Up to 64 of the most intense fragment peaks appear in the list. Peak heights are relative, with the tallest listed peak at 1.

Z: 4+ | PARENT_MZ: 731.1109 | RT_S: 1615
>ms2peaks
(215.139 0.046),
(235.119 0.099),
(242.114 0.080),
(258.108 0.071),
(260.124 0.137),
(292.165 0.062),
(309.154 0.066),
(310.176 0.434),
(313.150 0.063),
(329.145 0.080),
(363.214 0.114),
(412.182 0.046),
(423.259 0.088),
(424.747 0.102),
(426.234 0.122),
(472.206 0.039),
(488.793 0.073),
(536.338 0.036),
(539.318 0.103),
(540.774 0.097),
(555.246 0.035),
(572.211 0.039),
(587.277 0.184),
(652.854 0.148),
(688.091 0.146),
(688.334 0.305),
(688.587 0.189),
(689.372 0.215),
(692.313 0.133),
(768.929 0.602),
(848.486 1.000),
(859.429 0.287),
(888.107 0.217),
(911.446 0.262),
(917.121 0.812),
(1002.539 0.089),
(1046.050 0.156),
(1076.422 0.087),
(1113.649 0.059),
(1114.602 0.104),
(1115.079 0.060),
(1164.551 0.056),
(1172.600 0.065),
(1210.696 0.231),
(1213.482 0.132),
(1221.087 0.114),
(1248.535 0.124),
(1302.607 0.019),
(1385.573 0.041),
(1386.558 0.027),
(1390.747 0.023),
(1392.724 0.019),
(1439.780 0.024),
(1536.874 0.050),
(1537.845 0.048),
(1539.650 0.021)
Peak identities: 235.119 internal HP, 242.114 b3-H2O, 260.124 b3, 292.165 y2-H2O, 310.176 y2, 313.150 internal PSQ, 329.145 b4-H2O, 363.214 internal PHK, 423.259 y3, 424.747 y7(2+), 426.234 internal PSQL, 488.793 y8(2+), 536.338 y4, 539.318 internal PSQLI, 688.091 y24(4+), 689.372 internal PTQPHK, 768.929 y13(2+), 848.486 y7, 888.107 y23(3+), 917.121 y24(3+), 1002.539 y17(2+), 1046.050 y18(2+), 1113.649 y9, 1210.696 y10, 1385.573 b13, 1439.780 y12, 1536.874 y13
Hits:
1. TASSTMDHSTTQHPTQPHKPSQLIYK	0.99
Elemental formula: C125H197N37O42S | Error: +0.3 ppm | Share of listed intensity explained: 65% | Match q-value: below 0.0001 | Precursor neutral mass: 2920.414 Da | Residues the ladder does not order: T1-A2, S4-H8, T10-H13, T15-Q16, P20-Q22, Y25-K26

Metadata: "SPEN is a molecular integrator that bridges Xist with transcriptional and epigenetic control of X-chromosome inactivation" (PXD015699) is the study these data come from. In terms of species, the sample is from Mus musculus. Sample details: material: nuclear extract; extract: GFP-trap immunoprecipitate. The proteins had been digested by trypsin. The peptide ions were fragmented by HCD; the mass spectrometer was Q Exactive HF-X.